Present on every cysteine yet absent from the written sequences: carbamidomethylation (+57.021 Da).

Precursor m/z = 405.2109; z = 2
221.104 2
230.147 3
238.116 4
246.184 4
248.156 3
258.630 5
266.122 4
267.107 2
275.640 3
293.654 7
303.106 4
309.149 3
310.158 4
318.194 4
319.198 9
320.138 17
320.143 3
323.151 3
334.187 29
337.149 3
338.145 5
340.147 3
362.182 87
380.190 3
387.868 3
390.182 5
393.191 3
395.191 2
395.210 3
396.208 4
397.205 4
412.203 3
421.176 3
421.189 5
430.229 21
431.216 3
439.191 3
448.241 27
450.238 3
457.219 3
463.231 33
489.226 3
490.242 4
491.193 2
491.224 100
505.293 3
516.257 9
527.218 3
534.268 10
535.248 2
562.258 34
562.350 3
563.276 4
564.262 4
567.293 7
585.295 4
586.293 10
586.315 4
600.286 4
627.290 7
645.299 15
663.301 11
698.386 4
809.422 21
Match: [Gln->pyro-Glu]-QLHEATK [99%]
Modified residues: cyclisation to pyroglutamate on the N-terminus; Elemental formula: C35H56N10O12; Precursor error: -0.8 ppm; Share of listed intensity explained: 69%; Bonds covered: 6 of 6; Protein's organism: Caulobacter vibrioides; Stretches of unproven order: none
Identified fragments: {"y2": 248.16, "y3": 319.20, "y4": 448.24, "y5": 585.30, "y6": 698.39, "b3": 362.18, "b4": 491.22, "b5": 562.26, "b6": 663.30, "y2-H2O": 230.15, "y4-H2O": 430.23, "y4-NH3": 431.22, "y5-H2O": 567.29, "b6-H2O": 645.30, "b6-H2O²⁺": 323.15, "a3": 334.19, "a4": 463.23, "a5": 534.27, "p-H2O²⁺": 396.21, "int(HE)": 267.11, "int(HEA)": 338.15, "int(LHE)": 380.19, "int(HEAT)": 439.19}

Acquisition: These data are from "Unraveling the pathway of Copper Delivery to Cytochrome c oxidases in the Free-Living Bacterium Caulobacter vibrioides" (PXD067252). The sample was taken from Caulobacter vibrioides NA1000. Sample details: strain: NA1000; material: whole cells. Digestion of the proteins employed trypsin. Instrument | timsTOF Pro.